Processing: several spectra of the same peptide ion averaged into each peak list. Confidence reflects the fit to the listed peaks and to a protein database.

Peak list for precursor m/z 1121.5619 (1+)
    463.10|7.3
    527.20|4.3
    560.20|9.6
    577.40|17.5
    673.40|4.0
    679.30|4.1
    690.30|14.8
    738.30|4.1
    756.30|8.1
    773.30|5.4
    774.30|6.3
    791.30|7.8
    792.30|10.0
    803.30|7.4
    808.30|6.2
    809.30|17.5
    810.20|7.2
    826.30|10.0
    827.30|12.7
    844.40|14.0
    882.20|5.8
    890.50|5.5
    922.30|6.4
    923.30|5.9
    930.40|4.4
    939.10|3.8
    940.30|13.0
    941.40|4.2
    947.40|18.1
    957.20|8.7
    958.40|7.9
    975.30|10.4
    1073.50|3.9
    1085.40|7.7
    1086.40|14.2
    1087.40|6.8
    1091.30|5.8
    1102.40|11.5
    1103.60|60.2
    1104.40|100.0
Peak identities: b6-H2O (527.20) | y5-NH3 (560.20) | y6 (690.30) | b9-H2O (826.30) | b9 (844.40) | y9 or a10 (947.40) | b10-H2O (957.20) | b10 (975.30) | precursor-H2O (1103.60) | precursor-NH3 (1104.40)
Best candidate: SSGSLLNNAMK
Reliability: 99%
Alternative assignments: none found
Modified residues: none | Chemical formula: C45H80N14O17S | Monoisotopic mass: 1120.5547 Da

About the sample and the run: The sample was sourced from Rattus norvegicus. The data were collected using CID fragmentation. Fragment masses are of low resolution, good to about 0.5 m/z.